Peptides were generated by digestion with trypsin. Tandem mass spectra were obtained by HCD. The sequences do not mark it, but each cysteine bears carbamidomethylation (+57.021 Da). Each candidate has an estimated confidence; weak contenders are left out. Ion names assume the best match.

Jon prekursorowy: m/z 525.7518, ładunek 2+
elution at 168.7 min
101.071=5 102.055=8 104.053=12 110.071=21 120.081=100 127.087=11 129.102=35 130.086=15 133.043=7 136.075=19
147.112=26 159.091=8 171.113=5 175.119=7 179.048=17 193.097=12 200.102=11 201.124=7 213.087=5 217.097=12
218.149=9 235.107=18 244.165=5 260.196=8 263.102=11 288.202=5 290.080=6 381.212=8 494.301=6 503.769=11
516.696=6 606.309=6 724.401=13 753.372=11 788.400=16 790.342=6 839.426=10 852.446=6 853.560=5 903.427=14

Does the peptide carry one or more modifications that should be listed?
Yes, this peptide carries oxidation on M4.

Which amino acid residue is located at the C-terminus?
Lysine, symbol K.

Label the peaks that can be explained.
147.11 [y1]; 218.15 [y2]; 381.21 [y3]; 494.30 [y4]; 788.40 [y6]; 903.43 [y7]; 263.10 [b2]; 129.10 [y1-H2O]; 130.09 [y1-NH3]; 201.12 [y2-NH3]; 724.40 [y6-CH4SO]; 839.43 [y7-CH4SO]; 235.11 [a2]; 104.05 [imm(M)]; 120.08 [imm(F)]; 136.08 [imm(Y)]

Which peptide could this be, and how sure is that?
FDFM[+15.9949]LYAK [confident]

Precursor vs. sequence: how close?
The error is -0.1 ppm relative to the theoretical m/z of 525.7519.

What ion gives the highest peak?
m/z 120.081 is due to imm(F), that is, the immonium ion of phenylalanine.

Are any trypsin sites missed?
No.

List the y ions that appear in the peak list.
y1, y2, y3, y4, y6 and y7.